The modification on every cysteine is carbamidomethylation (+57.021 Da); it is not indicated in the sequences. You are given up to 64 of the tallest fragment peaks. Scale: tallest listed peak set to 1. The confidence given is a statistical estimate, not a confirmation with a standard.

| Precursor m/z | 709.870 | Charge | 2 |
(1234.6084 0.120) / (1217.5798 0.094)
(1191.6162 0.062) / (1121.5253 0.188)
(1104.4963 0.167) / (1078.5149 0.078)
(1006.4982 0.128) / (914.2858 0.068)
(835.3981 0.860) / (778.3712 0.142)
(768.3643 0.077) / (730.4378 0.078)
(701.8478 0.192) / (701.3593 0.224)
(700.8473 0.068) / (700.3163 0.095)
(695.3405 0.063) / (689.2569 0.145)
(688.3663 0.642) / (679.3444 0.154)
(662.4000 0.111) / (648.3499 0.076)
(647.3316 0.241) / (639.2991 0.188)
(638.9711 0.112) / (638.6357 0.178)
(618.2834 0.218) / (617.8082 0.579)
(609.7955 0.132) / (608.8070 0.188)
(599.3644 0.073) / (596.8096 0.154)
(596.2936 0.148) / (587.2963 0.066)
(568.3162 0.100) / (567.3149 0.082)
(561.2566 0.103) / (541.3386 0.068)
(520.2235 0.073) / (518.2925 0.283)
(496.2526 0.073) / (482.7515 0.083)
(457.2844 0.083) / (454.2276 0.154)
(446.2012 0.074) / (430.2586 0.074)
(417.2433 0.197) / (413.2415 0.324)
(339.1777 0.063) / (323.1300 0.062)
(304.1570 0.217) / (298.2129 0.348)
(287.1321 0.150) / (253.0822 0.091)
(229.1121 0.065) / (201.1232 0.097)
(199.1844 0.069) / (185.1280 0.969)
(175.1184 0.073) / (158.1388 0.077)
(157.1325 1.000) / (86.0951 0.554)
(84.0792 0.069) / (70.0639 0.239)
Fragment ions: y1 at 175.1184 | y2 at 304.1570 | y3 at 417.2433 | y4 at 518.2925 | y5 at 647.3316 | y6 at 778.3712 | y7 at 835.3981 | y8 at 1006.4982 | y9 at 1121.5253 | y10 at 1234.6084 | y10++ at 617.8082 | b2 at 185.1280 | b3 at 298.2129 | b4 at 413.2415 | y2-NH3 at 287.1321 | y9-NH3 at 1104.4963 | y10-NH3 at 1217.5798 | y10-H2O++ at 608.8070 | b5-NH3 at 567.3149 | a2 at 157.1325 | prec-NH3++ at 701.3593 | L/I immonium at 86.0951
ID: AIIDK[+43.0058]GMETLER
How sure: 90%
Modifications: carbamylation on K5
Formula: C59H103N17O21S
Theoretical neutral mass: 1417.7235 Da
Matched intensity: 59%
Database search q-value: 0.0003
From protein: Phosphoesterase (hflC, I3R2N0)
Organism: Haloferax mediterranei
Order taken from the database: A1-I2

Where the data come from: Organism of origin: Haloferax mediterranei ATCC 33500. Sample details: strain: R-4 (ATCC 33500); material: membrane fraction (detergent micelles); genotype: wild type; treatment: anaerobic with 50 mM nitrate (denitrifying); time: 6 days anaerobic incubation; medium: 20% salt water with 0.5% yeast extract; extract: Triton X-100 solubilised membrane proteins; method: reversed-phase peptide LC, positive ESI QTOF, Auto MS/MS. Cleavage enzyme: trypsin. The spectra were recorded with CID fragmentation.